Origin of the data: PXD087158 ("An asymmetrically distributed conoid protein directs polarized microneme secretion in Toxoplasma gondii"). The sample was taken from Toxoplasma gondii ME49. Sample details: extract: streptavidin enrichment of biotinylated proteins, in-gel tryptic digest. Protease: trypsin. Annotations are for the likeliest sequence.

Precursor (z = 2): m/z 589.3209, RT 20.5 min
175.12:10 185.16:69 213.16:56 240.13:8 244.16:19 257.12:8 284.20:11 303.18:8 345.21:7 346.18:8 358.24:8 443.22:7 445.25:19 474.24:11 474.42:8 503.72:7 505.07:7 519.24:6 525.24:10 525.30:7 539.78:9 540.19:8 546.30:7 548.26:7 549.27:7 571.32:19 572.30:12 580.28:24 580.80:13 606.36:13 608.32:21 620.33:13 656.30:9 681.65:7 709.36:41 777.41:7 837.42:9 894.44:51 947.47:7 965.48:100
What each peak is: y1 175.12, a2 185.16, b2 213.16, internal-AGQ 257.12, b3 284.20, y3 303.18, y7-H2O^2 346.18, y5 445.25, y10-H2O^2 474.24, y11^2 539.78, y6 608.32, y7 709.36, y8 837.42, y9 894.44, y10-H2O 947.47, y10 965.48
Candidate: VLAGQTYAAGAR
Probability correct: 99%
Modifications: none; Molecular formula: C51H84N16O16; Calculated monoisotopic mass: 1176.6251 Da; Precursor error: +1.8 ppm; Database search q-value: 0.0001; Organism: Toxoplasma gondii; Neutral mass: 1176.627 Da